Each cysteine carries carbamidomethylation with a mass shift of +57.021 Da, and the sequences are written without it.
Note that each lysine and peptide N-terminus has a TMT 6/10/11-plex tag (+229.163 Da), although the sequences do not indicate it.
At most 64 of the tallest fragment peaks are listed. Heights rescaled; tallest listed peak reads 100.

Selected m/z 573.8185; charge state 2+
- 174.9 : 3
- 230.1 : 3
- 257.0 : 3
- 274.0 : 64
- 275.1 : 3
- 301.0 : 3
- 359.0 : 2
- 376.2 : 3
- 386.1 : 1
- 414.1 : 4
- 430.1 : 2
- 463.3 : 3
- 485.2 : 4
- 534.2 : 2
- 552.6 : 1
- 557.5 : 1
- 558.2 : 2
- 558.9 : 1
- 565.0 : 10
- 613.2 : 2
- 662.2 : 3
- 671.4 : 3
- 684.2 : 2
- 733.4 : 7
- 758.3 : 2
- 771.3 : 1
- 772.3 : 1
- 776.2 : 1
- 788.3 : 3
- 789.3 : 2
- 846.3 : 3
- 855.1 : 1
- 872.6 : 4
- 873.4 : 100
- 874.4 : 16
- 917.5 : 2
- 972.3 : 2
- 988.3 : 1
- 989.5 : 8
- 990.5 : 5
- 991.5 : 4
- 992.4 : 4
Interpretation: EAQLSDVR
How sure: very strong, 99%
Alternatives: none in contention
Modifications: only the fixed ones; Molecular formula: C45[13C]4H84N13[15N]O17; Calculated mass: 1145.6243 Da; Explained intensity: 72%; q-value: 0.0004; Protein: Keratin, type I cytoskeletal 19 (Krt19, P19001); Residues: 349-356; Taxon: Mus musculus; Termini: one end was not made by the enzyme; Stretches of unproven order: none
Ions assigned: y1 174.9 | y2-NH3 257.0 | y2 274.0 | b2 430.1 | b3 558.2 | precursor-H2O++ 565.0 | b4 671.4 | b5 758.3 | y7 788.3 | y7 iso1 789.3 | b6 873.4 | b6 iso1 874.4 | b7 972.3

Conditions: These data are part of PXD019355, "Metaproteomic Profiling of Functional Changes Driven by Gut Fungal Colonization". Organism: Mus musculus. The peptides come from proteins digested with trypsin. The mass spectrometer used was Orbitrap Fusion Lumos, with CID as the fragmentation method. Low-resolution MS/MS; allow 0.5 m/z on fragment masses.